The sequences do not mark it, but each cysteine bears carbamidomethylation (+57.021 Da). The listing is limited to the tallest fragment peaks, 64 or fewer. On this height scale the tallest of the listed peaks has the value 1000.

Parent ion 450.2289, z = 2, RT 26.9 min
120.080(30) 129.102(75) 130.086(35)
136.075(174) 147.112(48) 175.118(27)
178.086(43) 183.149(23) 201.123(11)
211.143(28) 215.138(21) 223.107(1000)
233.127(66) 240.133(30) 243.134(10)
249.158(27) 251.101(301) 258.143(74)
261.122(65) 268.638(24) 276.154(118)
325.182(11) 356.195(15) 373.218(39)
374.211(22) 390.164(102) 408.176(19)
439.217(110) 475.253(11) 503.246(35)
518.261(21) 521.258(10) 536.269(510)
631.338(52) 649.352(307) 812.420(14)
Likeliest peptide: SYLPYEK, probability 0.99
Modifications: none
Elemental formula: C43H62N8O13
Bonds covered: 6 of 6
Organism: Caenorhabditis elegans
Observed mass: 898.443 Da
Assignments: 129.102 [y1-H2O] | 130.086 [y1-NH3] | 136.075 [imm. Y] | 147.112 [y1] | 183.149 [internal LP-CO] | 211.143 [internal LP] | 223.107 [a2] | 233.127 [internal PY-CO] | 251.101 [b2] | 258.143 [y2-H2O] | 261.122 [internal PY] | 268.638 [y4++] | 276.154 [y2] | 325.182 [y5++] | 390.164 [internal PYE] | 439.217 [y3] | 503.246 [internal LPYE] | 518.261 [y4-H2O] | 536.269 [y4] | 631.338 [y5-H2O] | 649.352 [y5] | 812.420 [y6]

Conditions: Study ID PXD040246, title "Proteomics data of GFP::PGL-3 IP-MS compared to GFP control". The origin of the sample is Caenorhabditis elegans. Experimental condition: material: embryos; treatment: heat stress (26 °C); extract: GFP-Trap immunoprecipitation. Enzyme: trypsin. Fragmentation: HCD; instrument: Orbitrap Exploris 480.